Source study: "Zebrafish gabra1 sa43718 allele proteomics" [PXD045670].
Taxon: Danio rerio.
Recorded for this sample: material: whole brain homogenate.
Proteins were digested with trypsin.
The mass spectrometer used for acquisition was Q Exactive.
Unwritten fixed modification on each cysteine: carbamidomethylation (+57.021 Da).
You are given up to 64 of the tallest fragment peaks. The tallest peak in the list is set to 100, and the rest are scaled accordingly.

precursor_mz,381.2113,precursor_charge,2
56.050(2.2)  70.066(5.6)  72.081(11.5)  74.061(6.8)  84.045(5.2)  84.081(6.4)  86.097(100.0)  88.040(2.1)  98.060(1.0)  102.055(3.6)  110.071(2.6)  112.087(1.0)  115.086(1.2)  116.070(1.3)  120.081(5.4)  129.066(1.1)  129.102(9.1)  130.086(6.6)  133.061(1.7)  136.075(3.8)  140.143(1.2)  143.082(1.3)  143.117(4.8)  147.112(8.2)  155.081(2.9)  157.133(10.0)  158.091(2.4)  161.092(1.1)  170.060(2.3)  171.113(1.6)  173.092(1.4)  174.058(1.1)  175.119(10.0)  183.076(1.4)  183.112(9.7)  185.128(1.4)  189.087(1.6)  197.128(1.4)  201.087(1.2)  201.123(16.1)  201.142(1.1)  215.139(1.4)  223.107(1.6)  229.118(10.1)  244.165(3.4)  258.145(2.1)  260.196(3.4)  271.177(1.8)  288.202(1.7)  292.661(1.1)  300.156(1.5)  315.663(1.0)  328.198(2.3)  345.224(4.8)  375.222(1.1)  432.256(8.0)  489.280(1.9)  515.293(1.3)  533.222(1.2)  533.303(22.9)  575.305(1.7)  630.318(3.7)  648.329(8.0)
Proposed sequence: LDTSGLR
Chance of being right: 0.99
Modified residues: none
Molecular formula: C31H56N10O12
Calculated mass: 760.4079 Da
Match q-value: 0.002
Protein's organism: Danio rerio
Order taken from the database: none
Identified fragments: imm T = 74.061; imm L/I = 86.097; imm D = 88.040; imm R-17 = 112.087; internal GL-28 = 143.117; y1-17 = 158.091; internal TS-28 = 161.092; internal GL = 171.113; y1 = 175.119; internal TS = 189.087; a2 = 201.123; b2 = 229.118; internal SGL = 258.145; y2-17 = 271.177; y2 = 288.202; y6-18(2+) = 315.663; y3-17 = 328.198; y3 = 345.224; y4 = 432.256; y5-18 = 515.293; y5 = 533.303; y6-18 = 630.318; y6 = 648.329